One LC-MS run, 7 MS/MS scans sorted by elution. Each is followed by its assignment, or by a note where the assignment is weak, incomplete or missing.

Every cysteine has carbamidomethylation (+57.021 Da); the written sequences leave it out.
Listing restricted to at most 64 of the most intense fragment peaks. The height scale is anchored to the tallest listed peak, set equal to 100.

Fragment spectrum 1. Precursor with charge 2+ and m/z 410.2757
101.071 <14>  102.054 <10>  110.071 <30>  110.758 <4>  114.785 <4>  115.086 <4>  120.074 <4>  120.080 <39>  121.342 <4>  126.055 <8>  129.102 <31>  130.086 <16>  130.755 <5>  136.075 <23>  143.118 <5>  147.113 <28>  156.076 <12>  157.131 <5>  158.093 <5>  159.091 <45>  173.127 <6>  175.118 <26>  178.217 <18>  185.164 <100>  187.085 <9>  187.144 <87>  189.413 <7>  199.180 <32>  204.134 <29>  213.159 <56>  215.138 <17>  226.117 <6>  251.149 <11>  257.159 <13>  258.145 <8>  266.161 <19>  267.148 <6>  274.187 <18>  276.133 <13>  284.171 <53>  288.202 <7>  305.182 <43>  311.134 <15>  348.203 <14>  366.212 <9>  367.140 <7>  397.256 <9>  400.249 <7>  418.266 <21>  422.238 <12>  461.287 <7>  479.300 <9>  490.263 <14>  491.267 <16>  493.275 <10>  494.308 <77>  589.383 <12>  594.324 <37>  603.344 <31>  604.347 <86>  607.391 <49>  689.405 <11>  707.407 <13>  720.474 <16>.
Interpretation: VLLPLHK 95%
PTMs: none
Mass error: -1.2 ppm
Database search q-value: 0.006
Residues whose order the peaks leave open: none
Fragment assignments: y1 (147.113) | y2 (284.171) | y3 (397.256) | y4 (494.308) | y5 (607.391) | y6 (720.474) | b2 (213.159) | y1-H2O (129.102) | y1-NH3 (130.086) | y2-H2O (266.161) | y2-NH3 (267.148) | a2 (185.164) | internal PLH (348.203) | internal LPLH (461.287) | imm. H (110.071)

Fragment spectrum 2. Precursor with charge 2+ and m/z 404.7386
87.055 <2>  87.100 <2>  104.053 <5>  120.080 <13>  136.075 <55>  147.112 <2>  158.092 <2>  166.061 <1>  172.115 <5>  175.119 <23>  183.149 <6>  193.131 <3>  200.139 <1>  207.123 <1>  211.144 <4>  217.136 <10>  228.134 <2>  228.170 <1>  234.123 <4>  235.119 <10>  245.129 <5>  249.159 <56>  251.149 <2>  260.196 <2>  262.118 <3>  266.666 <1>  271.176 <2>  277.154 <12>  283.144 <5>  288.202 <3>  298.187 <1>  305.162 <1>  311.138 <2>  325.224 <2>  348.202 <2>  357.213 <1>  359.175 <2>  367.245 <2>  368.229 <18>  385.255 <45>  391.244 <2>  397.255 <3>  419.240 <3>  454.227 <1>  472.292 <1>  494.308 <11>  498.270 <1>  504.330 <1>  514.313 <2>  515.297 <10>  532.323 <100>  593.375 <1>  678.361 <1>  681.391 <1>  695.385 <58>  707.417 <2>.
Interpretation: unknown

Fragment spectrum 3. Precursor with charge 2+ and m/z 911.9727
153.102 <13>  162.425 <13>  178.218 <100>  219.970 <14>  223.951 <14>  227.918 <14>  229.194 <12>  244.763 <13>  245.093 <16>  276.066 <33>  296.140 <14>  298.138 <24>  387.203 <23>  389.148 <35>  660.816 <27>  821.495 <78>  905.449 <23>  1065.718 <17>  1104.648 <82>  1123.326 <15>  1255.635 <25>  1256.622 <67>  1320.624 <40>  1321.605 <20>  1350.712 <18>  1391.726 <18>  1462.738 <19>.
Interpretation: VFNAGDDPSVPLHVLSR 85%
PTMs: none
Mass error: -3.6 ppm
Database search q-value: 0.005
Residues whose order the peaks leave open: V1-N3, G5-D7, P8-V10, P11-R17
Fragment assignments: y7 (821.495) | y10 (1104.648) | y13 (1391.726) | y14 (1462.738)

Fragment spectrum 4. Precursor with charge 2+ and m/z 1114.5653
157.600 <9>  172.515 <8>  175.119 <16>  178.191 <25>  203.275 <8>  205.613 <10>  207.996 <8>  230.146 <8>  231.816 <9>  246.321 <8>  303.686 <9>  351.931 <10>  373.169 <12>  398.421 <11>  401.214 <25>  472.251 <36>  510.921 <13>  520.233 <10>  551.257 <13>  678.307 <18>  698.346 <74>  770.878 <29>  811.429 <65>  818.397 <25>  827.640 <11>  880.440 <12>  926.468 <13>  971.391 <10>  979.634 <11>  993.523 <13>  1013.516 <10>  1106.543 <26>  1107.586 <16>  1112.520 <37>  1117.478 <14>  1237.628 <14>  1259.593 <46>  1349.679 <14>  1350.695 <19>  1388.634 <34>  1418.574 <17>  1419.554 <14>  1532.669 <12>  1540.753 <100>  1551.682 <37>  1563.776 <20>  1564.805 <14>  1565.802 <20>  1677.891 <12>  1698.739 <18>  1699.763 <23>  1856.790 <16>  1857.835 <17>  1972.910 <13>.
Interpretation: NRDEVQALAFDEQRRPGAR 60%
Fragment assignments: y1 (175.119) | b8 (926.468) | b11 (1259.593) | b12 (1388.634)
Further peaks fit a co-eluting peptide: KEDGTFYEFGEDIPEAPER (2+), giving b3 (373.169) | y3 (401.214) | y4 (472.251) | b6 (678.307) | y6 (698.346) | y7 (811.429) | y10 (1112.520) | b9 (1117.478) | b12 (1418.574)

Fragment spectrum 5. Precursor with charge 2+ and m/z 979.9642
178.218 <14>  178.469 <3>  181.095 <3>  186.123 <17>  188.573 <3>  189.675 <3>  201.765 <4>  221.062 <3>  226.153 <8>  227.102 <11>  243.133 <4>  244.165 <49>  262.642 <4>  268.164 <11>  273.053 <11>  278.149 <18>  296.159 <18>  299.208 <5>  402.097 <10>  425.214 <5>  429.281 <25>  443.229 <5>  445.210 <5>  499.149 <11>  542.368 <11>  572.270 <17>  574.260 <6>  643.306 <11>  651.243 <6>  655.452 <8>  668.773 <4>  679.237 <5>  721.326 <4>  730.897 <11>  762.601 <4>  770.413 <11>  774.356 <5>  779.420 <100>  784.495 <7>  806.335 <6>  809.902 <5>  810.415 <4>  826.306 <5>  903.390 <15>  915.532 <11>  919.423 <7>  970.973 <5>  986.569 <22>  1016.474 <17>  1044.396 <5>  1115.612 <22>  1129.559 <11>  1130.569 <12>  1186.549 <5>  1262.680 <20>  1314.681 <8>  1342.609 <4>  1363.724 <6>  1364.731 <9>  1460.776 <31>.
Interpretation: unknown

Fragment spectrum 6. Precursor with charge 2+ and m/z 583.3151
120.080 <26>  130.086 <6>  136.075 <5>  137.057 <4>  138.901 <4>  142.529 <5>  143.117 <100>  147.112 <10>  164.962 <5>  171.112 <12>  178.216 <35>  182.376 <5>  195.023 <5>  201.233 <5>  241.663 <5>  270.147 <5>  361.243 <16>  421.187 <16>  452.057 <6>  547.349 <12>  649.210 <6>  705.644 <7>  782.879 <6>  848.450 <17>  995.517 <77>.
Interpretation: unassigned

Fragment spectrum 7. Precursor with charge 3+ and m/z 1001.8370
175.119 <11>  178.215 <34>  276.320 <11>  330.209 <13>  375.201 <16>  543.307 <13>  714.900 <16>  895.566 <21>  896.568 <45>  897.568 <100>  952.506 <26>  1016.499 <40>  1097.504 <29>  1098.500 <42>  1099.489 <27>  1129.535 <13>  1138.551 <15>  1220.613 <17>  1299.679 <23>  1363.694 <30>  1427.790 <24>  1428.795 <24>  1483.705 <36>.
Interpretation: unknown

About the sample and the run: Sample: Homo sapiens. RPE pellets freeze/thawed, differential centrifugation to organelle-enriched fraction; surfactant cocktail extraction, precipitation, on-pellet tryptic digestion; nano-LC (65 cm C18, 180 min) Orbitrap Fusion Lumos DDA, HCD, 240k MS1 (IonStar label-free). Recorded for this sample: material: retinal pigment epithelium, organelle-enriched fraction; clinical group: no AMD (Minnesota Grading System stage 1). Enzyme used for proteolysis: trypsin. Data acquired on Orbitrap Fusion Lumos.